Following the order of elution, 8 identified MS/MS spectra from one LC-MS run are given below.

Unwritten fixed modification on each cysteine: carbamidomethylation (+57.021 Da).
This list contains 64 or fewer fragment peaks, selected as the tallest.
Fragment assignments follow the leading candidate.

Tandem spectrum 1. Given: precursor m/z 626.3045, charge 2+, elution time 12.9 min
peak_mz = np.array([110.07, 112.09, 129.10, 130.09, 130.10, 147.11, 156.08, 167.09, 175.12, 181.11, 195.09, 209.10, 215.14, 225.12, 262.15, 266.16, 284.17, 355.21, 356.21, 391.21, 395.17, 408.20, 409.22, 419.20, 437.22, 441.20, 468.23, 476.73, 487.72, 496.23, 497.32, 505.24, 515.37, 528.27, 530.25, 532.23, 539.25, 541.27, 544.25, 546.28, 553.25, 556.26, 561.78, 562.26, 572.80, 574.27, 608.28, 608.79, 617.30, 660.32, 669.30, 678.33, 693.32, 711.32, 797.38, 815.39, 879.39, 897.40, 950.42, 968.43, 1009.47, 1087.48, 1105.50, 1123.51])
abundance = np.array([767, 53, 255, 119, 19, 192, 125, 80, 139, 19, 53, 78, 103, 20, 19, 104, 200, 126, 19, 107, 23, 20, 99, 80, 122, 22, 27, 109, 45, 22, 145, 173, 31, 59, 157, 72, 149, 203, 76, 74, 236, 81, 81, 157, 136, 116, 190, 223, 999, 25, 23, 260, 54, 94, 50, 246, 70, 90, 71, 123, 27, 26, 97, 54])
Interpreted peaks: 147.11 y1, 284.17 y2, 355.21 y3, 541.27 y5, 678.33 y6, 815.39 y7, 408.20 y7++, 476.73 y8++, 1009.47 y9, 505.24 y9++, 561.78 y10++, 437.22 b4, 574.27 b5, 897.40 b8, 968.43 b9, 1105.50 b10, 553.25 b10++, 129.10 y1-H2O, 130.09 y1-NH3, 266.16 y2-H2O, 660.32 y6-H2O, 797.38 y7-H2O, 496.23 y9-H2O++, 225.12 b2-H2O, 419.20 b4-H2O, 556.26 b5-H2O, 693.32 b6-H2O, 879.39 b8-H2O, 950.42 b9-H2O, 1087.48 b10-H2O, 544.25 b10-H2O++, 215.14 a2, 409.22 a4, 546.28 a5, 617.30 precursor-H2O++, 167.09 int. GH-CO, 181.11 int. AH-CO, 195.09 int. GH, 209.10 int. AH, 395.17 int. HGEA, 110.07 immonium H
Putative peptide: ELGHHHGEAHK
Estimated confidence: 99%
Modified residues: none
Cleavages seen: 9 of 10
Source protein: Ribonucleoprotein PTB-binding 2 (RAVER2, Q9HCJ3)
Position in protein: 460-470
Species: Homo sapiens

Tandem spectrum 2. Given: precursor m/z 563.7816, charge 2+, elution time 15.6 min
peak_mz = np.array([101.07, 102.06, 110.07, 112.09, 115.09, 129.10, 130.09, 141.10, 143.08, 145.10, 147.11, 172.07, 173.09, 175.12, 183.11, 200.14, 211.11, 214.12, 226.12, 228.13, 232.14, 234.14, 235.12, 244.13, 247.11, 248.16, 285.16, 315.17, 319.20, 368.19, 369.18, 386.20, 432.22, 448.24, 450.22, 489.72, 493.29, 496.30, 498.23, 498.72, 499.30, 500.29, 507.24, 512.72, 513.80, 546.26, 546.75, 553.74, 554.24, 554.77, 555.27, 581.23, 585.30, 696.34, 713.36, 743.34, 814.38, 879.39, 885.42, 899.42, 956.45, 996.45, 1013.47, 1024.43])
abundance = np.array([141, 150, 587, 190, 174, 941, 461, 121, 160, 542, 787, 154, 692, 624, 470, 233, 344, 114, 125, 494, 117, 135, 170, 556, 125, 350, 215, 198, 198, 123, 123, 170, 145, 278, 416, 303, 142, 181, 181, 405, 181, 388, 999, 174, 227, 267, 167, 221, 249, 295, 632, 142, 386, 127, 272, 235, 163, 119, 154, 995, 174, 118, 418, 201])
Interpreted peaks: 147.11 y1, 248.16 y2, 319.20 y3, 448.24 y4, 585.30 y5, 713.36 y6, 899.42 y8, 450.22 y8++, 1013.47 y9, 507.24 y9++, 228.13 b2, 285.16 b3, 879.39 b8, 129.10 y1-H2O, 130.09 y1-NH3, 696.34 y6-NH3, 498.23 y9-H2O++, 498.72 y9-NH3++, 211.11 b2-NH3, 200.14 a2, 554.77 precursor-H2O++, 555.27 precursor-NH3++, 145.10 int. AT-CO, 172.07 int. NG, 173.09 int. AT, 101.07 immonium Q, 102.06 immonium E, 110.07 immonium H
Putative peptide: LNGEQHEATK
Estimated confidence: 99%
Modified residues: none
Cleavages seen: 9 of 9
Source protein: Tetratricopeptide repeat protein 21B (TTC21B, Q7Z4L5)
Position in protein: 629-638
Species: Homo sapiens

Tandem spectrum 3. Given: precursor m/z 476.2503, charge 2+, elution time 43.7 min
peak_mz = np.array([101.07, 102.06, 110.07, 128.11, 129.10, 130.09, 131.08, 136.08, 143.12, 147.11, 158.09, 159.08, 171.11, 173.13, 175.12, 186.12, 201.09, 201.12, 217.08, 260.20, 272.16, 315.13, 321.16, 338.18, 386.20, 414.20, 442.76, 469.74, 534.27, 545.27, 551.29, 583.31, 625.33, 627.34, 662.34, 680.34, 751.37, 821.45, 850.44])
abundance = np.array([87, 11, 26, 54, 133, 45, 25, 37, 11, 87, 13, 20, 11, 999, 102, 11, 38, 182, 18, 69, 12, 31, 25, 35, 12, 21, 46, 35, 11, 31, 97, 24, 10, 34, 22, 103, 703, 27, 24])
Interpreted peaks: 175.12 y1, 338.18 y2, 551.29 y4, 680.34 y5, 751.37 y6, 850.44 y7, 201.12 b2, 272.16 b3, 158.09 y1-NH3, 321.16 y2-NH3, 534.27 y4-NH3, 173.13 a2, 143.12 int. VA-CO, 171.11 int. VA, 201.09 int. AE, 315.13 int. AEN, 414.20 int. VAEN, 102.06 immonium E, 136.08 immonium Y
Putative peptide: TVAENVYR
Estimated confidence: 99%
Modified residues: none
Cleavages seen: 6 of 7
Source protein: Sacsin (SACS, Q9NZJ4)
Position in protein: 3050-3057
Species: Homo sapiens

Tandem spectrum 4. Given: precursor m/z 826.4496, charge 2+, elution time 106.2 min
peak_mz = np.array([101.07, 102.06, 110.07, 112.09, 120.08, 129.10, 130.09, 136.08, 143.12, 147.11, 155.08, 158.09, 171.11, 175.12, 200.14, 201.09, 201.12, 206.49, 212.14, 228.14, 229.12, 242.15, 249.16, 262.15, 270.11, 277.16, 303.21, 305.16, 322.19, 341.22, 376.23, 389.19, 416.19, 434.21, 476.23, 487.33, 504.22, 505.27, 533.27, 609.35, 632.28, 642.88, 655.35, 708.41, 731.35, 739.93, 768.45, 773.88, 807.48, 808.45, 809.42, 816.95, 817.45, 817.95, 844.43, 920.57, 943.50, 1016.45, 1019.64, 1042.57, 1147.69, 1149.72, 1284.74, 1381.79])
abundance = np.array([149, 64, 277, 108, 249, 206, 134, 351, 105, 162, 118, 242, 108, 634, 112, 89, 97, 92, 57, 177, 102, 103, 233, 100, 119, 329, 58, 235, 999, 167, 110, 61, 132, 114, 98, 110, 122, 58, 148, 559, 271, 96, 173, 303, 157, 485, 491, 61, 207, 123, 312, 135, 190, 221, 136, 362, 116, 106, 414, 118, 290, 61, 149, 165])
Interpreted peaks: 175.12 y1, 262.15 y2, 609.35 y5, 708.41 y6, 807.48 y7, 920.57 y8, 1019.64 y9, 1147.69 y10, 1284.74 y11, 642.88 y11++, 1381.79 y12, 739.93 y13++, 768.45 y14++, 270.11 b3, 504.22 b5, 632.28 b6, 731.35 b7, 844.43 b8, 943.50 b9, 1042.57 b10, 158.09 y1-NH3, 476.23 a5, 816.95 precursor-H2O++, 817.45 precursor-NH3++, 155.08 int. GP, 200.14 int. QV-CO, 228.14 int. QV, 341.22 int. QVL, 389.19 int. GPPH, 101.07 immonium Q, 110.07 immonium H, 112.09 immonium R-NH3, 817.95 precursor-NH3++ 13C
Putative peptide: DGPPHQVLVVPLHSR as its M+1 isotope
Estimated confidence: 90%
Modified residues: none
Cleavages seen: 12 of 14
Source protein: Pre-rRNA-processing protein TSR1 homolog (TSR1, Q2NL82)
Position in protein: 79-93
Species: Homo sapiens

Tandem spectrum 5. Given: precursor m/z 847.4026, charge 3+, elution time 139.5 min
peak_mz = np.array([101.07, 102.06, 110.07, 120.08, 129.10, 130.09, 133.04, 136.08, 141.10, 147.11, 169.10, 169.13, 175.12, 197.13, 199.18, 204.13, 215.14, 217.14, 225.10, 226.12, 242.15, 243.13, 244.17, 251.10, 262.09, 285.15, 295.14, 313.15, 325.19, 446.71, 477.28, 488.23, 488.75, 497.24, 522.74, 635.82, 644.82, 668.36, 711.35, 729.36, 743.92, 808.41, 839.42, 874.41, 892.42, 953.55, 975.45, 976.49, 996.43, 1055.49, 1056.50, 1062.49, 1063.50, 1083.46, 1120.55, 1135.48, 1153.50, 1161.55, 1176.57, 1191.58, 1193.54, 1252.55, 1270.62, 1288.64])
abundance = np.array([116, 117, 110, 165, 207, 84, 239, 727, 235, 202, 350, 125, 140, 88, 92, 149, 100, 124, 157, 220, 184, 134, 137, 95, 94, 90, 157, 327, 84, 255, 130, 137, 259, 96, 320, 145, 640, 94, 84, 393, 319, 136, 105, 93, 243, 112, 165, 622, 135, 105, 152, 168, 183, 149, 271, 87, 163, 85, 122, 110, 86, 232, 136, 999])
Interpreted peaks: 147.11 y1, 204.13 y2, 976.49 y10, 488.75 y10++, 1120.55 y12, 1191.58 y13, 1288.64 y14, 644.82 y14++, 729.36 b8, 892.42 b9, 1153.50 b11, 1252.55 b12, 129.10 y1-H2O, 130.09 y1-NH3, 1270.62 y14-H2O, 635.82 y14-H2O++, 711.35 b8-H2O, 874.41 b9-H2O, 975.45 b10-H2O, 1135.48 b11-H2O, 141.10 int. PA-CO, 169.10 int. PA, 169.13 int. VP-CO, 197.13 int. VP, 215.14 int. TL, 226.12 int. PAG, 243.13 int. LE, 262.09 int. TC, 313.15 int. PAGS, 325.19 int. VPAG, 102.06 immonium E, 133.04 immonium C(cam), 136.08 immonium Y
Putative peptide: PYGGSGPLYTCVPAGSPASSSTLEGK
Estimated confidence: 90%
Modified residues: only the fixed ones
Cleavages seen: 9 of 25
Source protein: Zinc finger protein 217 (ZNF217, O75362)
Position in protein: 989-1014
Species: Homo sapiens

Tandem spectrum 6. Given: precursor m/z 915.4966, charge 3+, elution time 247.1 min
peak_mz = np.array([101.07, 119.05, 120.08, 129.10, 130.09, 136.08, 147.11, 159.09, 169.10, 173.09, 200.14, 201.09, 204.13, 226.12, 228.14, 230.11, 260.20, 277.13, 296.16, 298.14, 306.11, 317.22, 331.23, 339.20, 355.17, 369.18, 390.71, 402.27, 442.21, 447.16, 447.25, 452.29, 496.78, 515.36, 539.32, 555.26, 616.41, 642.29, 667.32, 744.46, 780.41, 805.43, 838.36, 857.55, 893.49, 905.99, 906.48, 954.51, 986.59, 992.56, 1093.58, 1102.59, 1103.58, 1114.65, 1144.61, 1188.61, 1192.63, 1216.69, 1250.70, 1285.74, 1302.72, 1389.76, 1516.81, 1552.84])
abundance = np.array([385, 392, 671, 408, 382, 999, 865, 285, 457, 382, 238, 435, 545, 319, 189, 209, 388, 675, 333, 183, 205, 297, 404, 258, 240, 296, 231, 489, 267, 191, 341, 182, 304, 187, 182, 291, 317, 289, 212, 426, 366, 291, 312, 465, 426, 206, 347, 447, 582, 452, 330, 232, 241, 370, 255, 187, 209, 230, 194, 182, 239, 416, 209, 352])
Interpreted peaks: 147.11 y1, 260.20 y2, 331.23 y3, 402.27 y4, 515.36 y5, 616.41 y6, 744.46 y7, 857.55 y8, 986.59 y9, 1114.65 y10, 1302.72 y12, 1389.76 y13, 1552.84 y14, 201.09 b2, 298.14 b3, 369.18 b4, 555.26 b5, 642.29 b6, 1093.58 b10, 1192.63 b11, 129.10 y1-H2O, 130.09 y1-NH3, 173.09 a2, 169.10 int. PA, 226.12 int. PQ, 230.11 int. TQ, 339.20 int. PQL, 355.17 int. PAW, 442.21 int. PAWS, 452.29 int. PQLL, 667.32 int. PAWSPQ, 101.07 immonium Q, 136.08 immonium Y, 159.09 immonium W
Putative peptide: AEPAWSPQLLVYSSTQELQTLAALK
Estimated confidence: 99%
Modified residues: none
Cleavages seen: 19 of 24
Source protein: Tubulin epsilon and delta complex protein 2 (TEDC2, Q7L2K0)
Position in protein: 347-371
Species: Homo sapiens

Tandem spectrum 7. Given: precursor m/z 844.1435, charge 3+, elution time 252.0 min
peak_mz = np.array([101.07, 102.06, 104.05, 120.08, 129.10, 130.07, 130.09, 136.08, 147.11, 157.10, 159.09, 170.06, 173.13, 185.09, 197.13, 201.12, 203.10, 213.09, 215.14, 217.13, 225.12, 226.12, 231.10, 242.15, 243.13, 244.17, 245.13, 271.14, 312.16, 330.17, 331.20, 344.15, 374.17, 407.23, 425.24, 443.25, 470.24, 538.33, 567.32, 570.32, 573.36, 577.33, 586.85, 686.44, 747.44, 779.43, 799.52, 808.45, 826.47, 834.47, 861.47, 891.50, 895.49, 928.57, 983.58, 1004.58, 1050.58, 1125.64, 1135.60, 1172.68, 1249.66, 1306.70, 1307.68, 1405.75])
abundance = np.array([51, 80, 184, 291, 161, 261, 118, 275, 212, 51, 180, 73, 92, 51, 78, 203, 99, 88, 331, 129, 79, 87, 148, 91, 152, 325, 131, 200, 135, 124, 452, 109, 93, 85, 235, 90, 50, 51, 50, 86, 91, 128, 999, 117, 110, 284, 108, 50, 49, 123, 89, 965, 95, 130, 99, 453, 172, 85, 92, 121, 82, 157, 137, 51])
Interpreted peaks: 147.11 y1, 244.17 y2, 331.20 y3, 577.33 y5, 747.44 y7, 834.47 y8, 891.50 y9, 1004.58 y10, 1135.60 y11, 1249.66 y12, 1306.70 y13, 1405.75 y14, 243.13 b2, 330.17 b3, 443.25 b4, 826.47 b8, 1125.64 b11, 129.10 y1-H2O, 130.09 y1-NH3, 157.10 y3-H2O++, 225.12 b2-H2O, 312.16 b3-H2O, 425.24 b4-H2O, 538.33 b5-H2O, 808.45 b8-H2O, 895.49 b9-H2O, 102.06 a1, 215.14 a2, 173.13 int. IS-CO, 185.09 int. SP, 201.12 int. IS, 271.14 int. NGV, 104.05 immonium M, 120.08 immonium F
Putative peptide: EISLLNGVSLVVGNMIGSGIFVSPK
Estimated confidence: 99%
Modified residues: none
Cleavages seen: 16 of 24
Source protein: Y+L amino acid transporter 2 (SLC7A6, Q92536)
Position in protein: 44-68
Species: Homo sapiens

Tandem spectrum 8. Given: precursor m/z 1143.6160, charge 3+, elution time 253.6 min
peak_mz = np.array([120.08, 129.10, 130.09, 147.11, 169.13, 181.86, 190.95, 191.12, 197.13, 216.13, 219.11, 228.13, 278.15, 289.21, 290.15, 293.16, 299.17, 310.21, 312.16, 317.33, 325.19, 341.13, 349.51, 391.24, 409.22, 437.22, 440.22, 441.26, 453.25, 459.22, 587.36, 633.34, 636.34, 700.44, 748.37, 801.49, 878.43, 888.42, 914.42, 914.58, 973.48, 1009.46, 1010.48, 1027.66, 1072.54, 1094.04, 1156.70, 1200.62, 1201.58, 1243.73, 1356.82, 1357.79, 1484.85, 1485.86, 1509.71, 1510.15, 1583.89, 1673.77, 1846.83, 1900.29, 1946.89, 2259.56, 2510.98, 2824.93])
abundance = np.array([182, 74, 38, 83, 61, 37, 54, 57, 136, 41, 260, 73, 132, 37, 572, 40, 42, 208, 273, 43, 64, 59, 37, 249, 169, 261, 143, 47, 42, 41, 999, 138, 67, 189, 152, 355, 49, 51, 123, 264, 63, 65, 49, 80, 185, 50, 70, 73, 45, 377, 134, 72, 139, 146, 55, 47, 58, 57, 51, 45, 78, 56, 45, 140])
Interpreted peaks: 147.11 y1, 278.15 y2, 391.24 y3, 587.36 y5, 700.44 y6, 801.49 y7, 914.58 y8, 1027.66 y9, 1156.70 y10, 1243.73 y11, 1356.82 y12, 219.11 b2, 290.15 b3, 437.22 b4, 633.34 b6, 748.37 b7, 973.48 b9, 1072.54 b10, 1200.62 b11, 1673.77 b16, 129.10 y1-H2O, 130.09 y1-NH3, 191.12 a2, 409.22 a4, 169.13 int. PV-CO, 197.13 int. PV, 228.13 int. QV, 299.17 int. AVQ, 310.21 int. LPV, 312.16 int. PVD, 325.19 int. PQV, 440.22 int. VDPQ, 636.34 int. PVDPQV, 120.08 immonium F
Putative peptide: AFAFPVDPQVQSAADETAVQLSELLTLPVLMK
Estimated confidence: 99%
Modified residues: none
Cleavages seen: 20 of 31
Source protein: Gamma-tubulin complex component 6 (TUBGCP6, Q96RT7)
Position in protein: 1454-1485
Species: Homo sapiens

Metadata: Sample from Homo sapiens. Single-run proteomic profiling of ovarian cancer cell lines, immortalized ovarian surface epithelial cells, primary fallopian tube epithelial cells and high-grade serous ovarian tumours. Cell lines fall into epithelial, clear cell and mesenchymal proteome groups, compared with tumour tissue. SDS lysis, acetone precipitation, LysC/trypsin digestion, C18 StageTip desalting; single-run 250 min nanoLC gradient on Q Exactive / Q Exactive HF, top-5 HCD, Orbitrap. The sample: material: cell line; strain: TOV112D. The digestion used trypsin. The experiment used HCD for fragmentation.